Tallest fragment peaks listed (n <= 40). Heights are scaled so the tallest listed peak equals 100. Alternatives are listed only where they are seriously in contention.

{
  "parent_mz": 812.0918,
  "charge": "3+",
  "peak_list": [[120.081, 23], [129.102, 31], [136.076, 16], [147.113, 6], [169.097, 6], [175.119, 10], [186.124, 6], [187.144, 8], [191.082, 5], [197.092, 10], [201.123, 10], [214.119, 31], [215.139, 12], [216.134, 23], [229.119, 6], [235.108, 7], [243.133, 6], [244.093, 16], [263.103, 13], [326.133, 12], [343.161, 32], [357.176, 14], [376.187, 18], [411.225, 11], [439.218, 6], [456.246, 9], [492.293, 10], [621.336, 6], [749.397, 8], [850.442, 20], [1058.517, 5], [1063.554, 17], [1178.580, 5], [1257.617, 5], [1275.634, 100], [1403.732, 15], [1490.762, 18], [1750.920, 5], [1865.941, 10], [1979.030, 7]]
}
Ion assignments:
- 120.081: imm(F)
- 175.119: y1+
- 186.124: a2+
- 197.092: b2-NH3+
- 201.123: int. LS
- 214.119: b2+
- 215.139: int. EL-CO
- 216.134: int. SK
- 229.119: int. ID
- 235.108: int. DF-CO
- 243.133: int. EL
- 244.093: int. NE
- 263.103: int. DF
- 326.133: b3-NH3+
- 343.161: b3+
- 357.176: int. NEL
- 376.187: int. IDF
- 439.218: b4-NH3+
- 456.246: b4+
- 492.293: y4+
- 621.336: y5+
- 749.397: y6+
- 850.442: y7+
- 1063.554: y9+
- 1178.580: y10+
- 1257.617: y11-H2O+
- 1275.634: y11+
- 1403.732: y12+
- 1490.762: y13+
- 1750.920: y15+
- 1865.941: y16+
- 1979.030: y17+
Top hit: VNELIDFLSKPDNVTQEGIFR (0.99)
PTMs: none
Formula: C109H172N28O35
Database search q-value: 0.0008
Precursor neutral mass: 2433.254 Da

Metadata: The study covers Spodoptera frugiperda and Trichoplusia ni. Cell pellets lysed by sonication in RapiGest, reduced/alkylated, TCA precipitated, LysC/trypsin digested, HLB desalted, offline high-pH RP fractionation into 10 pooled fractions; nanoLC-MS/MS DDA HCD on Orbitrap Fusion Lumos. Sample details: strain: Sf21; material: cells; extract: tryptic peptides, high pH reversed-phase prefractionated; method: MaxQuant Andromeda peak list, HCD FTMS. The proteins were cleaved with trypsin. Where isotope peaks gave a fragment's charge, it was converted to its singly charged m/z.